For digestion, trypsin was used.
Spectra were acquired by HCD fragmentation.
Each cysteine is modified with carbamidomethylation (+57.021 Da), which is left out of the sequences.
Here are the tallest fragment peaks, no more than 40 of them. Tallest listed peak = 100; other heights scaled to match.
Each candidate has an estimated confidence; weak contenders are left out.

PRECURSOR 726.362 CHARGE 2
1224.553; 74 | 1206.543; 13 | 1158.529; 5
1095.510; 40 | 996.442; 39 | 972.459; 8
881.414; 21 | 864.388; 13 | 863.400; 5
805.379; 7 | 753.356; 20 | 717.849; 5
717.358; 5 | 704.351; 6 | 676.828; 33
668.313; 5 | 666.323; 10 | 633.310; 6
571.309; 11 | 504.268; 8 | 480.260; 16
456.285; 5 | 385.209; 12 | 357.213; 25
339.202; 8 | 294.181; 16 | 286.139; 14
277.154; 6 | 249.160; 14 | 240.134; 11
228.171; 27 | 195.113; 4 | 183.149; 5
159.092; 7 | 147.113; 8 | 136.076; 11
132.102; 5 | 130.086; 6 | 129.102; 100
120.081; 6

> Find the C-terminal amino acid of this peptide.
Residue: lysine (K).

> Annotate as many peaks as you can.
147.11 -> y1+; 294.18 -> y2+; 480.26 -> y3+; 666.32 -> y5+; 753.36 -> y6+; 881.41 -> y7+; 996.44 -> y8+; 1095.51 -> y9+; 1224.55 -> y10+; 676.83 -> y11++; 228.17 -> b2+; 357.21 -> b3+; 456.29 -> b4+; 571.31 -> b5+; 972.46 -> b9+; 129.10 -> y1-H2O+; 130.09 -> y1-NH3+; 277.15 -> y2-NH3+; 863.40 -> y7-H2O+; 864.39 -> y7-NH3+; 1206.54 -> y10-H2O+; 668.31 -> y11-NH3++; 339.20 -> b3-H2O+; 717.36 -> precursor-H2O++; 717.85 -> precursor-NH3++; 120.08 -> imm F; 159.09 -> imm W

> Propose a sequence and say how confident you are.
VKEVDQSGEWFK [0.99]